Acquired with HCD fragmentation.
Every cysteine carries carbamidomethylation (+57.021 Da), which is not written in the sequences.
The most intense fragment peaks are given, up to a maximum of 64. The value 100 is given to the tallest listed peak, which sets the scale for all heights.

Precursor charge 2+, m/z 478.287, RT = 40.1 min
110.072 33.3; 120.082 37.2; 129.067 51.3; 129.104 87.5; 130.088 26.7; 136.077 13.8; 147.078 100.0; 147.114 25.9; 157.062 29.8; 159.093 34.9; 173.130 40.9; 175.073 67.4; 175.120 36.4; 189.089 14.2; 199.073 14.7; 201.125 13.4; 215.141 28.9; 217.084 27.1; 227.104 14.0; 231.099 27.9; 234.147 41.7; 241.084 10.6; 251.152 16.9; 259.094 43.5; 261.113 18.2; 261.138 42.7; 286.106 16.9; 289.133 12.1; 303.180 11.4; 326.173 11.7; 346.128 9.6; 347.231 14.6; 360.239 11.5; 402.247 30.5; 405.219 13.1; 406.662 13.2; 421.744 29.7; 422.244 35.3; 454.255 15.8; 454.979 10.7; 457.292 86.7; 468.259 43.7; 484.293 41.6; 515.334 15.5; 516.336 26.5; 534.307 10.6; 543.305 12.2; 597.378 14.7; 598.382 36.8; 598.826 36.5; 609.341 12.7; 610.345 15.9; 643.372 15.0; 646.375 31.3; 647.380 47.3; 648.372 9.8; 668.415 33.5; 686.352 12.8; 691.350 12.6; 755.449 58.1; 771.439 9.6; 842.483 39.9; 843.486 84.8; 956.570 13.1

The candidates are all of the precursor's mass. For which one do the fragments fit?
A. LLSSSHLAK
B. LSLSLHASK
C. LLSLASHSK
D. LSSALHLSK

LSSALHLSK, listed as D. How many b and y ions match? 3 for A, 6 for B, 4 for C and 11 for D.

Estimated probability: 99%
Ions assigned: 129.10 y1-H2O | 755.45 y7 | 234.15 y2 | 484.29 y4 | 173.13 a2 | 842.48 y8 | 668.42 y6 | 110.07 immonium H | 421.74 y8++ | 130.09 y1-NH3 | 147.11 y1 | 597.38 y5 | 347.23 y3 | 201.13 b2 | 609.34 b6